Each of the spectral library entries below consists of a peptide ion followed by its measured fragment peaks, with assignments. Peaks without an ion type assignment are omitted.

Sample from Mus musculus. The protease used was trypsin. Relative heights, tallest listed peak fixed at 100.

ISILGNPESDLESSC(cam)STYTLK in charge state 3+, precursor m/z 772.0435
{102.055, 43} = imm. E
{129.102, 100} = y1-H2O
{130.087, 31} = y1-NH3
{133.043, 28} = imm. C(cam)
{136.076, 73} = imm. Y
{147.113, 57} = y1
{173.128, 28} = a2
{201.123, 45} = b2
{227.102, 35} = int(PE)
{296.196, 59} = b3-H2O
{314.207, 32} = b3
{361.245, 34} = y3
{429.162, 46} = int(PESD)
{581.330, 30} = b6-NH3
{598.359, 26} = b6
{712.386, 60} = y6
{872.417, 47} = y7
{959.445, 37} = y8
{1026.507, 38} = b10
{1046.479, 91} = y9
{1175.526, 41} = y10
Probability: 0.99

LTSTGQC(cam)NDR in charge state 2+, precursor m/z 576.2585
{101.071, 8} = imm. Q
{161.092, 10} = int(TS-CO)
{171.076, 8} = int(TS-H2O)
{175.119, 40} = y1
{186.087, 6} = int(GQ)
{187.144, 54} = a2
{189.086, 12} = int(TS)
{197.128, 27} = b2-H2O
{215.139, 34} = b2
{284.160, 11} = b3-H2O
{404.185, 8} = y3
{416.671, 7} = y7-H2O++
{425.676, 8} = y7++
{460.184, 8} = y8-H2O++
{564.219, 33} = y4
{692.279, 14} = y5
{749.297, 66} = y6
{850.346, 41} = y7
{920.360, 6} = y8-NH3
{937.379, 100} = y8
{1038.433, 29} = y9
Probability: 0.99